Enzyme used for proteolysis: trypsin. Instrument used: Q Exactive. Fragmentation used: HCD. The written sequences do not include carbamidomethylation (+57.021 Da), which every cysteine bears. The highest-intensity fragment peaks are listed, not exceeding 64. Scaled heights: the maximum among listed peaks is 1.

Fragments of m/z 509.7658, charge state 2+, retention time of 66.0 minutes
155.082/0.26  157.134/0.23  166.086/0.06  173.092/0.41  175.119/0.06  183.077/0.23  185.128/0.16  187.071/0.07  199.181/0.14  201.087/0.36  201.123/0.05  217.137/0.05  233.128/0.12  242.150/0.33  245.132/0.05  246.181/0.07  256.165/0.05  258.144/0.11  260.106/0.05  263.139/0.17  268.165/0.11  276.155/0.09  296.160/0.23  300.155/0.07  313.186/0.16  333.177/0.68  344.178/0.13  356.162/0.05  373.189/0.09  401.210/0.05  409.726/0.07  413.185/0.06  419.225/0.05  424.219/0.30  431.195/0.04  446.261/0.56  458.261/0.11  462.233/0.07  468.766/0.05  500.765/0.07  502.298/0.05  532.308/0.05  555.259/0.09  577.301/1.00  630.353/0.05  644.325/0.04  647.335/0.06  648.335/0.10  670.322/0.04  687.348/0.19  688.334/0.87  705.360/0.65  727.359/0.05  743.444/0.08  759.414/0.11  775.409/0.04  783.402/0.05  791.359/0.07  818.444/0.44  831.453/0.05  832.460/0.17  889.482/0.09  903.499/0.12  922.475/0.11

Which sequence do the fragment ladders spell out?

The precursor ion (m/z 509.7658, charge 2+) has a neutral mass of 1017.517 Da.

y-ion series, C-terminus onward, starting at 19.018 (water plus a proton):
y2 276.155: +257.137 = tentatively E + K, or R + T, order unknown
y3 333.177: +57.022 = G
y4 446.261: +113.084 = L/I
y5 577.301: +131.040 = M
y6 705.360: +128.059 = Q
y7 818.444: +113.084 = L/I
y8 889.482: +71.038 = A
From the final y ion to the whole peptide (MH+): 129.04 = E

Combined: EALQMLG[257.137]. These steps give only the mass of each gap. Each L may be isoleucine.

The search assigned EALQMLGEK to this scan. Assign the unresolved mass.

- EK: calculated 257.138, observed 257.137
Peptide mass: 1017.516 Da (calculated).

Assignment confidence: 99%
Labelled peaks: 276.155 y2, 333.177 y3, 446.261 y4, 577.301 y5, 705.360 y6, 818.444 y7, 409.726 y7++, 889.482 y8, 201.087 b2, 258.144 y2-H2O, 687.348 y6-H2O, 688.334 y6-NH3, 344.178 y6-H2O++, 401.210 y7-NH3++, 183.077 b2-H2O, 296.160 b3-H2O, 424.219 b4-H2O, 555.259 b5-H2O, 173.092 a2, 500.765 precursor-H2O++, 187.071 internal GE, 217.137 internal ML-CO, 242.150 internal LQ, 245.132 internal ML, 260.106 internal QM, 300.155 internal LGE, 313.186 internal ALQ, 373.189 internal LQM, 431.195 internal MLGE
Another precursor seems to contribute: LAALDIGSQK (2+, m/z 508.29): 185.128 b2, 256.165 b3, 419.225 y4, 532.308 y5, 647.335 y6, 831.453 y8